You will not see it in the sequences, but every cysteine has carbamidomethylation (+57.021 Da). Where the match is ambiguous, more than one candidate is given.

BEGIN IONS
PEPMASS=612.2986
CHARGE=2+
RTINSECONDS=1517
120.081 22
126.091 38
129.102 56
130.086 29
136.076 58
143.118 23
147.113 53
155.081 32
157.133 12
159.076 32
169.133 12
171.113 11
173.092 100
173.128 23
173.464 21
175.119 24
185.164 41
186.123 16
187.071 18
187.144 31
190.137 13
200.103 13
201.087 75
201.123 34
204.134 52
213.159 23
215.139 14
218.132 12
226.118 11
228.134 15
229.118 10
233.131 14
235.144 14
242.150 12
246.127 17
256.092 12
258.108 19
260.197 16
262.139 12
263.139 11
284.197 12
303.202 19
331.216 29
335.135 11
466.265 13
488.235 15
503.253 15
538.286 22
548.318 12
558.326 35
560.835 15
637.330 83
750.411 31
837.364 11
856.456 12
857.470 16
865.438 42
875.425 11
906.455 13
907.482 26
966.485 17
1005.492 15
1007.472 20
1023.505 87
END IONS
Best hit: AEGTDIGNYVGK (confidence 99%)
Error: -0.3 ppm | Intensity explained: 58% | Bond coverage: 9 of 11 | Measured neutral mass: 1222.583 Da | Residues the ladder does not order: A1-E2, G7-N8
Fragment assignments: 147.113: y1, 204.134: y2, 303.202: y3, 466.265: y4, 637.330: y6, 750.411: y7, 865.438: y8, 966.485: y9, 1023.505: y10, 201.087: b2, 258.108: b3, 129.102: y1-18, 130.086: y1-17, 186.123: y2-18, 1005.492: y10-18, 503.253: y10-18^2, 173.092: a2, 143.118: internal IG-28, 159.076: internal GT, 171.113: internal IG, 187.071: internal EG, 201.123: internal DI-28, 229.118: internal DI, 235.144: internal YV-28, 263.139: internal YV, 335.135: internal GNY, 136.076: Imm-Y

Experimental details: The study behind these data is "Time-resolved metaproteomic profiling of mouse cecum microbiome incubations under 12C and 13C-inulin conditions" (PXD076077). Cecal microbial cells incubated anaerobically at 37 °C in 10-fold diluted Gifu medium with 4 g/l inulin or U-13C-inulin; proteins trypsin-digested; label-free DDA LC-MS/MS on Orbitrap Fusion. The peptides result from digestion with trypsin. MS/MS on Orbitrap Fusion, fragmentation by HCD.